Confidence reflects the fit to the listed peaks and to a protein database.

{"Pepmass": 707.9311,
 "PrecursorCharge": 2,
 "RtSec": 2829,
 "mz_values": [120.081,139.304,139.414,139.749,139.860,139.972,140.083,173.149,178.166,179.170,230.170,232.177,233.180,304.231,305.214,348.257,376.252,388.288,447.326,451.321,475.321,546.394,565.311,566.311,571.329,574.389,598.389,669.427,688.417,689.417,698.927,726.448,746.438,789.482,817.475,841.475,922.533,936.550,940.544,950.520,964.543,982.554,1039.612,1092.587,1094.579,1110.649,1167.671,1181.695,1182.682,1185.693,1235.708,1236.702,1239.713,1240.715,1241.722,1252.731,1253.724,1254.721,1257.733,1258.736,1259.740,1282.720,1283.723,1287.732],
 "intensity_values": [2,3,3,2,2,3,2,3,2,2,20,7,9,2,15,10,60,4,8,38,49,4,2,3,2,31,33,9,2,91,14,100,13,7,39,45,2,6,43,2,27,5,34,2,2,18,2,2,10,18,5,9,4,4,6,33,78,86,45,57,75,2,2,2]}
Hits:
#1 [+304.2071]-AVVDGAFK[+304.2071], high, 99%
Theoretical neutral mass: 1413.8477 Da
Precursor mass error: -0.0 ppm
Bond coverage: 7 of 7
Source protein: Peroxiredoxin-2 (Prdx2, Q61171)
Location: 19-26
Observed mass: 1413.848 Da
Order taken from the database: none
Assigned peaks:
ion	m/z
imm. F	120.081
cleaved tag	305.214
a1	348.257
b1	376.252
a2	447.326
y1	451.321
b2	475.321
a3	546.394
b3	574.389
y2	598.389
y3	669.427
b4	689.417
parent-H2O²⁺	698.927
y4	726.448
b5	746.438
a6	789.482
b6	817.475
y5	841.475
y6-H2O	922.533
a7	936.550
y6	940.544
b7	964.543
y7	1039.612

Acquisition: Sample from Mus musculus. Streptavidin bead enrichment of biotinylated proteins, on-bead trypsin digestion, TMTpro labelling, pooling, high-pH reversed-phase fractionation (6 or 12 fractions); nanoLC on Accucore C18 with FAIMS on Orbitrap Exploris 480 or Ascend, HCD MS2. Sample conditions: extract: streptavidin-enriched biotinylated proteins; fraction: fraction 7. The peptides result from digestion with trypsin. Spectra were acquired by HCD fragmentation.